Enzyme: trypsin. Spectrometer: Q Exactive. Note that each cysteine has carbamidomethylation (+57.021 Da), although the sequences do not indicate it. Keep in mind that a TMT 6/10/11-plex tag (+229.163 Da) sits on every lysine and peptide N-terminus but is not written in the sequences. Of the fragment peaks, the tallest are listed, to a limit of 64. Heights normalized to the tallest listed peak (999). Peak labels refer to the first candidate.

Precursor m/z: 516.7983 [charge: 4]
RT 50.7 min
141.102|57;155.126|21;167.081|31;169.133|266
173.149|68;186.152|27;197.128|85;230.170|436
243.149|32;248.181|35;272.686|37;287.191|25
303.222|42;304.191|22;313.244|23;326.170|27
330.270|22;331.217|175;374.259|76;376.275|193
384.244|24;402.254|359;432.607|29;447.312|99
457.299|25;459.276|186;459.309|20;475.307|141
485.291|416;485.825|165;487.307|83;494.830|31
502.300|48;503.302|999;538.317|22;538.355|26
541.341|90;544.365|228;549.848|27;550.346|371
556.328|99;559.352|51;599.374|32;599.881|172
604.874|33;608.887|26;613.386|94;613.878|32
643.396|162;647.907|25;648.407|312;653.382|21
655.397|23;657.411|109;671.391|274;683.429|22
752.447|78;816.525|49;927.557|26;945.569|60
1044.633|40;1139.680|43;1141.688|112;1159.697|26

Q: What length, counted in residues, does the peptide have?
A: The peptide has 13 residues.

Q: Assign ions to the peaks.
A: y1 376.275, y2 447.312, y3 544.365, y3²⁺ 272.686, b1 331.217, b2 402.254, b3 503.302, b5 671.391, y4-H3PO4 613.386, y5-H3PO4²⁺ 485.825, y6-H3PO4²⁺ 550.346, y7-H3PO4²⁺ 599.881, y8-H3PO4²⁺ 648.407, b2-H2O 384.244, b3-H2O 485.291, b5-H2O 653.382, a1 303.222, a2 374.259, a3 475.307, a5 643.396, PV-CO internal 169.133, PV internal 197.128, PVE internal 326.170, EK-CO internal 459.309, EK internal 487.307, PVEK internal 683.429, cleaved tag 230.170

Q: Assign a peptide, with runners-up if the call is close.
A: TATPAPVEKS(ph)PAK, probability 0.99

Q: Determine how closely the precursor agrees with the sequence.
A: Calculated m/z: 516.7982; error: +0.2 ppm.

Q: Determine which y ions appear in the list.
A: y1, y2 and y3.

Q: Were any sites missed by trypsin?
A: No cut occurred after K9, so the count is 1.

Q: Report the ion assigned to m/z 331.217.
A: What appears at m/z 331.217 is b1, namely the first residue (T), charge 1+.